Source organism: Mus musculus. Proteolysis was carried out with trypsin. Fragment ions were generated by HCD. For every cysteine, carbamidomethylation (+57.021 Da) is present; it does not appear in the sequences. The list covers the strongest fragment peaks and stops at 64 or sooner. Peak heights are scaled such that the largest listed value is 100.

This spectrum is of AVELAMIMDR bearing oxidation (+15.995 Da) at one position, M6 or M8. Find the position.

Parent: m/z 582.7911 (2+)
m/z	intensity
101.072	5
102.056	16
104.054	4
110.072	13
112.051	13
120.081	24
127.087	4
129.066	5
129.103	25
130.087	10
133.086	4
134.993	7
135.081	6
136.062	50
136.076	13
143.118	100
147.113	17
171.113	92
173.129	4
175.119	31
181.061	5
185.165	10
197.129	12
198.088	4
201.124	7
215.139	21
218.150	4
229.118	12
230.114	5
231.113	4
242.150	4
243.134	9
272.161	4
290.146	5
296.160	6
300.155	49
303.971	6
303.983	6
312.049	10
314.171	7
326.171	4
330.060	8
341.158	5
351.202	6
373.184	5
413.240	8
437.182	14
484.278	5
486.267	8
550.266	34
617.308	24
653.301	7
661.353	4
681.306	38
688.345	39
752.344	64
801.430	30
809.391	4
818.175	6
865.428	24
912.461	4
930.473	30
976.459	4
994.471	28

AVELAMIM(ox)DR, modified at M8. The assignment to M8 agrees with y3+ at 437.182 and y4+ at 550.266, while the assignment to M6 does not.

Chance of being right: 99%
Assignments: 143.118 is a2+, 171.113 is b2+, 752.344 is y6+, 300.155 is b3+, 688.345 is y6-CH4SO+, 681.306 is y5+, 550.266 is y4+, 175.119 is y1+, 930.473 is y8-CH4SO+, 801.430 is y7-CH4SO+, 994.471 is y8+, 617.308 is y5-CH4SO+, 865.428 is y7+, 215.139 is internal-EL-CO, 102.056 is E immonium, 437.182 is y3+, 229.118 is internal-VE, 243.134 is internal-EL, 486.267 is y4-CH4SO+, 413.240 is b4+, 314.171 is internal-ELA, 201.124 is internal-VE-CO, 296.160 is internal-ELA-H2O, 290.146 is y2+, 484.278 is b5+, 341.158 is y5++, 373.184 is y3-CH4SO+, 104.054 is M immonium, 272.161 is a3+, 976.459 is y8-H2O+